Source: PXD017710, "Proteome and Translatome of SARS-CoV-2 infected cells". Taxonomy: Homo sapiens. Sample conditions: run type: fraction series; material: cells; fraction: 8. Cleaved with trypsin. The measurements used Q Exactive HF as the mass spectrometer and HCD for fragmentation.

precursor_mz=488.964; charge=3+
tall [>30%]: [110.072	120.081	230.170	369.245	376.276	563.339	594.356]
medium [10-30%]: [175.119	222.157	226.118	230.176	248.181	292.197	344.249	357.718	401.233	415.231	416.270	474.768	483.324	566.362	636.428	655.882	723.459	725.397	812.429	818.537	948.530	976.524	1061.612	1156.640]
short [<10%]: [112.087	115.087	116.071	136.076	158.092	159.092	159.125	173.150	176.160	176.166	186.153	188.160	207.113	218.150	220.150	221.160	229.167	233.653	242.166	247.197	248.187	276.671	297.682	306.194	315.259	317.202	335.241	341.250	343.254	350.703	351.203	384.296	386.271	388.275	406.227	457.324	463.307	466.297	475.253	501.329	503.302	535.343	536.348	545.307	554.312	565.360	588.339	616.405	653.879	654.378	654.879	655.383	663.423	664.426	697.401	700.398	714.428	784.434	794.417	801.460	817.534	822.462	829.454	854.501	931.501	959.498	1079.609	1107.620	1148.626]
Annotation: [(112.087, "immonium R-NH3"), (120.081, "immonium F"), (230.170, "intact tag"), (233.653, "b2-NH3++"), (242.166, "b2++"), (297.682, "b3-NH3++"), (306.194, "b3++"), (376.276, "y1"), (386.271, "b1"), (406.227, "b5-H2O++"), (415.231, "b5++"), (466.297, "b2-NH3"), (483.324, "b2"), (545.307, "b7++"), (594.356, "b3-NH3"), (636.428, "y3"), (723.459, "y4"), (725.397, "b4-NH3"), (801.460, "a5"), (812.429, "b5-NH3"), (829.454, "b5"), (854.501, "y5"), (948.530, "a6"), (959.498, "b6-NH3"), (976.524, "b6"), (1079.609, "y7")]
Top candidate: (tmt)-RPQMSFLK(tmt)
Estimated probability: 0.99
Mods: a TMT 6/10/11-plex tag on the N-terminus and a TMT 6/10/11-plex tag on K8
Chemical formula: C61[13C]8H115N15[15N]2O15S
Theoretical neutral mass: 1463.8688 Da
Share of listed intensity explained: 39%
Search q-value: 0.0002
Source protein: eEF1A lysine and N-terminal methyltransferase (METTL13, Q8N6R0)
Residues: 95-102